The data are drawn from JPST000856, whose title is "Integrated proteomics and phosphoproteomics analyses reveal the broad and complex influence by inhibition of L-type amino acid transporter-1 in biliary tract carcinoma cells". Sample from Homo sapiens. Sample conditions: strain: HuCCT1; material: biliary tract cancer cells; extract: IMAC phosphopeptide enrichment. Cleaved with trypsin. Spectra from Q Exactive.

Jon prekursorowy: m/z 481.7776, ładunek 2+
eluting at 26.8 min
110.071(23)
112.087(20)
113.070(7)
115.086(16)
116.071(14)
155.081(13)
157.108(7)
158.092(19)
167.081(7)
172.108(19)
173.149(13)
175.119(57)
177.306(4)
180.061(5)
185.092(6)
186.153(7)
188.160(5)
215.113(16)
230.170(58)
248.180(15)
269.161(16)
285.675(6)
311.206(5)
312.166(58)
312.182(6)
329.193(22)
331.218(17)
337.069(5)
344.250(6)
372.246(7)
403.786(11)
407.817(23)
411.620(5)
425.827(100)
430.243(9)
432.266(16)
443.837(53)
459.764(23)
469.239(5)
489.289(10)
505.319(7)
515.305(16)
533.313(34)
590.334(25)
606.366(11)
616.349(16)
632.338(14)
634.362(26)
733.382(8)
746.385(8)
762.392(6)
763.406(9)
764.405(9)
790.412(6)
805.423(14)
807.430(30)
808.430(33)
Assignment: (+229.16)-TTTTPGR
Posterior probability: 95%
PTMs: a TMT 6/10/11-plex tag on the N-terminus | Chemical formula: C37[13C]4H72N11[15N]O14 | Theoretical neutral mass: 961.5395 Da | Precursor mass error: +1.1 ppm | Intensity explained: 42% | Backbone bonds with an ion: 5 of 6 | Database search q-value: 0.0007 | Observed mass: 961.541 Da
Ions assigned: 175.119: y1; 329.193: y3; 430.243: y4; 632.338: y6; 331.218: b1; 432.266: b2; 533.313: b3; 634.362: b4; 157.108: y1-18; 158.092: y1-17; 215.113: y2-17; 312.166: y3-17; 515.305: b3-18; 616.349: b4-18; 505.319: a3; 606.366: a4; 112.087: R-17 immonium; 230.170: cleaved tag